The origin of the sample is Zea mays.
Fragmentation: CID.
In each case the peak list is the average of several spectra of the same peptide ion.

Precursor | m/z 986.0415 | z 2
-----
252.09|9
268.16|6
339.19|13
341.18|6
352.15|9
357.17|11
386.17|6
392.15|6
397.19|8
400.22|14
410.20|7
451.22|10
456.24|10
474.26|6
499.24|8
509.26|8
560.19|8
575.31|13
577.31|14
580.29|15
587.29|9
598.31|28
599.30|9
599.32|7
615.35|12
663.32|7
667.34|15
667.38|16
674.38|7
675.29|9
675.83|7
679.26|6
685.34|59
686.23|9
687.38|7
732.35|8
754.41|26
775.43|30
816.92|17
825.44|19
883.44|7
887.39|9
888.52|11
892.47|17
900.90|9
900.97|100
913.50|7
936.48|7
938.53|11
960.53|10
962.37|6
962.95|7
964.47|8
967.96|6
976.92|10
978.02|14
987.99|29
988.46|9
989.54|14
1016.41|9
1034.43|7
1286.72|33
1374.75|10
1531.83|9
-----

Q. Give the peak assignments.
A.
474.26,y4
575.31,y5
674.38,y6
775.43,y7
888.52,y8
989.54,y9
1286.72,y12
687.38,y13(2+)
1531.83,y15
816.92,y16(2+)
900.97,y18(2+)
936.48,y19(2+)
268.16,b3
339.19,b4
598.31,b7
685.34,b8
400.22,y3-17
456.24,y4-18
892.47,y18-17(2+)
509.26,b6-18
580.29,b7-18
667.34,b8-18
964.47,b11-18
341.18,int APAT
357.17,int PATS

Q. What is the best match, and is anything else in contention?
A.
  VAPATSASPSLTLTVTGELR | firm

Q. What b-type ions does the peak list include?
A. b3, b4, b7 and b8.

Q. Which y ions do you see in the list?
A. y4, y5, y6, y7, y8, y9, y12, y13, y15, y16, y18 and y19.

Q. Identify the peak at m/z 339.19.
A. The peak at m/z 339.19 is b4: the first 4 residues (VAPA), charge 1+.

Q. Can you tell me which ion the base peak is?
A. The ion y18(2+) gives the peak at m/z 900.97; it corresponds to the last 18 residues (PATSASPSLTLTVTGELR), charge 2+.